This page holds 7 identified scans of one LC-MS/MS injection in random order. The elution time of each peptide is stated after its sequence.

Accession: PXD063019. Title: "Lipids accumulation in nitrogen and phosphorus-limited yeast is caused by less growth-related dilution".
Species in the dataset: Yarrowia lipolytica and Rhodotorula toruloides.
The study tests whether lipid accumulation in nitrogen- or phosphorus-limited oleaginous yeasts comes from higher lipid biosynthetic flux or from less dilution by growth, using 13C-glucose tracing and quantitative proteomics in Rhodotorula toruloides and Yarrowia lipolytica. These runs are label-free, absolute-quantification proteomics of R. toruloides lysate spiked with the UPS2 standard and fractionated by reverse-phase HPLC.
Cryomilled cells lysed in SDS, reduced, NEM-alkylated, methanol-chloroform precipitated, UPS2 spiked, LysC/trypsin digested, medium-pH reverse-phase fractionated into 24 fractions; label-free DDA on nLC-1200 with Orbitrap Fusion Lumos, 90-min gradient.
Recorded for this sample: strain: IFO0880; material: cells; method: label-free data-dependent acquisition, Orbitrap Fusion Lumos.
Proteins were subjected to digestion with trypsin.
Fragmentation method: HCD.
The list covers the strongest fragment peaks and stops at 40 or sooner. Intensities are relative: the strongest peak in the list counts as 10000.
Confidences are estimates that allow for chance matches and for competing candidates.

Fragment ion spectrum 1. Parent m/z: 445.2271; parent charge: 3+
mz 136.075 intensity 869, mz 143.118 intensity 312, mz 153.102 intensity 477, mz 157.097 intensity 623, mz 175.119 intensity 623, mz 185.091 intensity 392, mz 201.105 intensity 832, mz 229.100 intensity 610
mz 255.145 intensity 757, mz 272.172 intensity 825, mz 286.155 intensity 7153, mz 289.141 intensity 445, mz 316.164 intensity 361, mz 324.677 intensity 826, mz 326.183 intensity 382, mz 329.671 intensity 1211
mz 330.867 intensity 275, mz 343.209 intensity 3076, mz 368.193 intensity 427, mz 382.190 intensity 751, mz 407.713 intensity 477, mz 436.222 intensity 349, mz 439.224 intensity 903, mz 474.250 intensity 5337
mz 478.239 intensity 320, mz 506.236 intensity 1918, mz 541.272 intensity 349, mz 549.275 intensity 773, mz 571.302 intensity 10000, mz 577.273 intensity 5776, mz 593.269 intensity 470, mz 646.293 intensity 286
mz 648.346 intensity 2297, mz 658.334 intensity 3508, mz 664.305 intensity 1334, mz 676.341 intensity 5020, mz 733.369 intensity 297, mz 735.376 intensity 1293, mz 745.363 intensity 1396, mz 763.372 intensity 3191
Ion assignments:
| m/z | ion |
|---|---|
| 136.075 | imm(Y) |
| 157.097 | internal SP-CO |
| 175.119 | y1 |
| 185.091 | internal SP |
| 201.105 | internal PM-CO |
| 229.100 | internal PM |
| 255.145 | y2-NH3 |
| 272.172 | y2 |
| 286.155 | y5 2+ |
| 289.141 | b5 2+ |
| 326.183 | y3-NH3 |
| 329.671 | y6 2+ |
| 343.209 | y3 |
| 382.190 | b7 2+ |
| 439.224 | parent-H2O 3+ |
| 474.250 | y4 |
| 478.239 | a4 |
| 506.236 | b4 |
| 549.275 | a5 |
| 571.302 | y5 |
| 577.273 | b5 |
| 648.346 | a6 |
| 658.334 | y6 |
| 676.341 | b6 |
| 735.376 | a7 |
| 745.363 | b7-H2O |
| 763.372 | b7 |
Matches:
* GRYEAVSPMAPR	99%
Retention time: 31.2 min

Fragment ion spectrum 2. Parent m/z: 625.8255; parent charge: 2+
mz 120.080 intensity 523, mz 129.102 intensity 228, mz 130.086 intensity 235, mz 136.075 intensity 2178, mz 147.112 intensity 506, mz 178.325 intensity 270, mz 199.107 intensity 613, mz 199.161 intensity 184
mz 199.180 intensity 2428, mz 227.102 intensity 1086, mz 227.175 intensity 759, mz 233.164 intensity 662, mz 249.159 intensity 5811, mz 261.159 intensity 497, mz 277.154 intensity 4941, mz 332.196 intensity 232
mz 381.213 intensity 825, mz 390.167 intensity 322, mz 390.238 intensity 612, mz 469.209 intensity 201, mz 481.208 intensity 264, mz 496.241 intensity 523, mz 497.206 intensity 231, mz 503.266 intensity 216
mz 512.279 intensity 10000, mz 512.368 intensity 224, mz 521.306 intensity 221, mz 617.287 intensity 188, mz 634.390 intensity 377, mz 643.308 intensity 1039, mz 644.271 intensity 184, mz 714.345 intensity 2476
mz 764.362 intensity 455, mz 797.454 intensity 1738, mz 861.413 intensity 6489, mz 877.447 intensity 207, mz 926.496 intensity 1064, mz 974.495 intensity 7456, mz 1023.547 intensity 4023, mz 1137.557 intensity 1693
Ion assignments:
| m/z | ion |
|---|---|
| 120.080 | imm(F) |
| 129.102 | y1-H2O |
| 130.086 | y1-NH3 |
| 136.075 | imm(Y) |
| 147.112 | y1 |
| 233.164 | internal IF-CO |
| 249.159 | a2 |
| 261.159 | internal IF |
| 277.154 | b2 |
| 332.196 | internal IFA |
| 381.213 | y3 |
| 390.238 | b3 |
| 481.208 | internal FAFD |
| 496.241 | y4 |
| 497.206 | internal AFDY |
| 643.308 | y5 |
| 714.345 | y6 |
| 861.413 | y7 |
| 974.495 | y8 |
| 1137.557 | y9 |
Matches:
* IYIFAFDYAK	99%
Retention time: 81.5 min

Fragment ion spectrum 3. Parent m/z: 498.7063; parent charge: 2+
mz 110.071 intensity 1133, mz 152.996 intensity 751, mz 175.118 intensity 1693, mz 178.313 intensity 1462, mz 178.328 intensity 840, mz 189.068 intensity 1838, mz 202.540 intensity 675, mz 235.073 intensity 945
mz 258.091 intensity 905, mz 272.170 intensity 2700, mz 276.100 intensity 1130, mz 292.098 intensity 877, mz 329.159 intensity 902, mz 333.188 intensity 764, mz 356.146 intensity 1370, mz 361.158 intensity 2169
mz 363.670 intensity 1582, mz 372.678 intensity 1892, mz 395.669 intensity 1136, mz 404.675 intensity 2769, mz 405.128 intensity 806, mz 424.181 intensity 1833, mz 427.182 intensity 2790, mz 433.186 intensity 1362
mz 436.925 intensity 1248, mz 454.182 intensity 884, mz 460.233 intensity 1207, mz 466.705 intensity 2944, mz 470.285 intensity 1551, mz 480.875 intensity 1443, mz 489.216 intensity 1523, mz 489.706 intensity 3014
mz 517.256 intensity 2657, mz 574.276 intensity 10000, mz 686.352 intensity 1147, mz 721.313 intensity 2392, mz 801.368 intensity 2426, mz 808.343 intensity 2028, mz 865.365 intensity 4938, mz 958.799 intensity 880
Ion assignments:
| m/z | ion |
|---|---|
| 175.118 | y1 |
| 189.068 | b2 |
| 235.073 | internal SM[Oxidation] |
| 258.091 | b3-H2O |
| 272.170 | y2 |
| 276.100 | b3 |
| 292.098 | internal GSM[Oxidation] |
| 329.159 | y7-CH4SO 2+ |
| 361.158 | y7 2+ |
| 372.678 | y8-CH4SO 2+ |
| 395.669 | y8-H2O 2+ |
| 404.675 | y8 2+ |
| 405.128 | b4-H2O |
| 424.181 | y9-H2O 2+ |
| 433.186 | y9 2+ |
| 460.233 | y4 |
| 466.705 | parent-CH4SO 2+ |
| 489.706 | parent-H2O 2+ |
| 517.256 | y5 |
| 574.276 | y6 |
| 721.313 | y7 |
| 801.368 | y9-CH4SO |
| 808.343 | y8 |
| 865.365 | y9 |
Matches:
* MGSM[Oxidation]GGGMPR	99%
Retention time: 19.4 min

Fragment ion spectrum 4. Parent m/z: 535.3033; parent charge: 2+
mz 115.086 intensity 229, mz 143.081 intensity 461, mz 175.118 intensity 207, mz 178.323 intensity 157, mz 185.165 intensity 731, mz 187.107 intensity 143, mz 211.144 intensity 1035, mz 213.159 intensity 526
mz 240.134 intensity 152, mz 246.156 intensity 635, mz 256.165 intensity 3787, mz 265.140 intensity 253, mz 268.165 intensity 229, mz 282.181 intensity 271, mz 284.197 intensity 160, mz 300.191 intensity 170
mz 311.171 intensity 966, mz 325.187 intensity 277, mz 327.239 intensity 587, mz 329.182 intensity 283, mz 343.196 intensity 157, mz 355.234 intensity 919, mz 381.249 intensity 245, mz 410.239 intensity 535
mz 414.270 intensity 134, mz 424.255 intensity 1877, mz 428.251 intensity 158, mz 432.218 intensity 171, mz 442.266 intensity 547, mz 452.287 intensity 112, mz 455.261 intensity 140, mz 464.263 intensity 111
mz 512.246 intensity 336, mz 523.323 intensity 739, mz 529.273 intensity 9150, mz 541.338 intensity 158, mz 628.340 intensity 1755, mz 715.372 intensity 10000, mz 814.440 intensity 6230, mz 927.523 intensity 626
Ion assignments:
| m/z | ion |
|---|---|
| 115.086 | a2 |
| 143.081 | b2 |
| 175.118 | y1 |
| 185.165 | internal IV-CO |
| 187.107 | internal VS |
| 213.159 | internal IV |
| 246.156 | y2 |
| 256.165 | b3 |
| 265.140 | y5 2+ |
| 282.181 | internal IVS-H2O |
| 284.197 | internal AIV |
| 300.191 | internal IVS |
| 327.239 | a4 |
| 355.234 | b4 |
| 414.270 | a5 |
| 424.255 | b5-H2O |
| 432.218 | y4 |
| 442.266 | b5 |
| 455.261 | y9-H2O 2+ |
| 464.263 | y9 2+ |
| 512.246 | y5-NH3 |
| 523.323 | b6-H2O |
| 529.273 | y5 |
| 541.338 | b6 |
| 628.340 | y6 |
| 715.372 | y7 |
| 814.440 | y8 |
| 927.523 | y9 |
Matches:
* AAIVSVPGEAR	99%
Retention time: 43.0 min

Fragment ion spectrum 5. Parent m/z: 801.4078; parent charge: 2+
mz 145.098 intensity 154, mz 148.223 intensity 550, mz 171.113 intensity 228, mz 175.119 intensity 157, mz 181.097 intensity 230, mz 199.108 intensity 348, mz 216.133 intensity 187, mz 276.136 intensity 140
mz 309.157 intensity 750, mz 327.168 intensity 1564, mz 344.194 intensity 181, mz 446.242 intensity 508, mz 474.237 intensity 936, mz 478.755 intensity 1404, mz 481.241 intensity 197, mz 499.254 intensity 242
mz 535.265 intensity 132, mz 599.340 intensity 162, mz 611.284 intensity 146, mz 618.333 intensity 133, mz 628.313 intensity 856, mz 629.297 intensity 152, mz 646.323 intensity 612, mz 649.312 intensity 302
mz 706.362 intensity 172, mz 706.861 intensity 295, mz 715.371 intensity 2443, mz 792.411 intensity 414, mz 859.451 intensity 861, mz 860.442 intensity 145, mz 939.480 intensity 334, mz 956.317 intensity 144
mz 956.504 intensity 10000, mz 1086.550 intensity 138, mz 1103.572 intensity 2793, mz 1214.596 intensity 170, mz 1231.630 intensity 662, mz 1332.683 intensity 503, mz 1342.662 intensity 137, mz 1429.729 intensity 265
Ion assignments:
| m/z | ion |
|---|---|
| 145.098 | a2 |
| 171.113 | internal TP-CO |
| 175.119 | y1 |
| 181.097 | internal TP-H2O |
| 199.108 | internal TP |
| 276.136 | internal QF |
| 309.157 | internal PTQ-H2O |
| 327.168 | internal PTQ |
| 474.237 | internal PTQF |
| 478.755 | y8 2+ |
| 481.241 | b5-H2O |
| 499.254 | b5 |
| 535.265 | y4 |
| 628.313 | b6-H2O |
| 629.297 | b6-NH3 |
| 646.323 | b6 |
| 649.312 | y5 |
| 706.362 | y12-H2O 2+ |
| 706.861 | y12-NH3 2+ |
| 715.371 | y12 2+ |
| 792.411 | parent-H2O 2+ |
| 859.451 | y7 |
| 939.480 | y8-NH3 |
| 956.504 | y8 |
| 1086.550 | y9-NH3 |
| 1103.572 | y9 |
| 1214.596 | y10-NH3 |
| 1231.630 | y10 |
| 1332.683 | y11 |
| 1429.729 | y12 |
Matches:
* ATPTQFPPLNQMTR	99%
Retention time: 62.2 min

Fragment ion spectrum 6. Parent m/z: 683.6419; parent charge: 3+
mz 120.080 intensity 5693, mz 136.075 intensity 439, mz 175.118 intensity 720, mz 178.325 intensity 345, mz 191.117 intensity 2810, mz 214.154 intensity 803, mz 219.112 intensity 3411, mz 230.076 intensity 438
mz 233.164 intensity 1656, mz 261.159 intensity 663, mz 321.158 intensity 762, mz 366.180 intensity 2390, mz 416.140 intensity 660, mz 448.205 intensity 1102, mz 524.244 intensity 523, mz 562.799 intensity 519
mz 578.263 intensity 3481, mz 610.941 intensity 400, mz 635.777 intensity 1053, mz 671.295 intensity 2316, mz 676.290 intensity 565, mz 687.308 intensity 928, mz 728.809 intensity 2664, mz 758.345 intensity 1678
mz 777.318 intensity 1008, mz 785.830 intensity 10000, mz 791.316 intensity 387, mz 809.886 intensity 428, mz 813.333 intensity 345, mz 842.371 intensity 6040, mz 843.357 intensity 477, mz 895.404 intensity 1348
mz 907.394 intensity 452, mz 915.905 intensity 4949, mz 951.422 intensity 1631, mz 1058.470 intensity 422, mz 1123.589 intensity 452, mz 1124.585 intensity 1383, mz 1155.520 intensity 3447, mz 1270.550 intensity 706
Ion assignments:
| m/z | ion |
|---|---|
| 120.080 | imm(F) |
| 136.075 | imm(Y) |
| 175.118 | y1 |
| 191.117 | a2 |
| 219.112 | b2 |
| 230.076 | internal ND |
| 233.164 | internal FL-CO |
| 261.159 | internal FL |
| 366.180 | b3 |
| 416.140 | internal NDAD |
| 448.205 | y7 2+ |
| 524.244 | y4 |
| 578.263 | y9 2+ |
| 610.941 | y15 3+ |
| 635.777 | y10 2+ |
| 671.295 | y11 2+ |
| 687.308 | y5 |
| 728.809 | y12 2+ |
| 758.345 | y6 |
| 777.318 | y13-NH3 2+ |
| 785.830 | y13 2+ |
| 842.371 | y14 2+ |
| 895.404 | y7 |
| 907.394 | y15-NH3 2+ |
| 915.905 | y15 2+ |
| 951.422 | y16 2+ |
| 1058.470 | y8 |
| 1155.520 | y9 |
| 1270.550 | y10 |
Matches:
* FAFLNDADPYHAYYADR	99%
Retention time: 69.5 min

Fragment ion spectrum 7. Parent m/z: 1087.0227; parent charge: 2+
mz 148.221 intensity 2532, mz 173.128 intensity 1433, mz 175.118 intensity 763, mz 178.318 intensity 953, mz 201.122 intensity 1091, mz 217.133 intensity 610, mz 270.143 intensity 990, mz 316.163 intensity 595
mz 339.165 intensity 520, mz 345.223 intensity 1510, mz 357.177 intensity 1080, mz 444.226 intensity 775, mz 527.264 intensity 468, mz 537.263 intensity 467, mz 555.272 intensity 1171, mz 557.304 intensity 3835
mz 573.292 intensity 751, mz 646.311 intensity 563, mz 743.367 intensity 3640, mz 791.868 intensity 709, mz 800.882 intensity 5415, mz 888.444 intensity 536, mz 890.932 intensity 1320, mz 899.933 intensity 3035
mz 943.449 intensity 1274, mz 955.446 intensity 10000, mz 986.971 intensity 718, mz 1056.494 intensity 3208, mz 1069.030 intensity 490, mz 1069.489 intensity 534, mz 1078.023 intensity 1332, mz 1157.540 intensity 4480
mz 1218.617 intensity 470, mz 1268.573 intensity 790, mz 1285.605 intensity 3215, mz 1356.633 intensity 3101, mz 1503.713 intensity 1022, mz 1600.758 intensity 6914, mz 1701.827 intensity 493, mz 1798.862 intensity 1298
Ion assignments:
| m/z | ion |
|---|---|
| 173.128 | a2 |
| 175.118 | y1 |
| 201.122 | b2 |
| 270.143 | b3-H2O |
| 316.163 | internal PFA |
| 345.223 | y3 |
| 357.177 | b4-H2O |
| 444.226 | internal PFAQ |
| 555.272 | b6-H2O |
| 557.304 | y5 |
| 573.292 | b6 |
| 743.367 | y7 |
| 791.868 | y15-H2O 2+ |
| 800.882 | y15 2+ |
| 888.444 | b9 |
| 890.932 | y17-H2O 2+ |
| 899.933 | y17 2+ |
| 943.449 | y18 2+ |
| 955.446 | y9 |
| 986.971 | y19 2+ |
| 1056.494 | y10 |
| 1078.023 | parent-H2O 2+ |
| 1157.540 | y11 |
| 1268.573 | y12-NH3 |
| 1285.605 | y12 |
| 1356.633 | y13 |
| 1503.713 | y14 |
| 1600.758 | y15 |
| 1701.827 | y16 |
| 1798.862 | y17 |
Matches:
* SLSSPTPFAQTTPDGEPDVAR	99%
Retention time: 57.0 min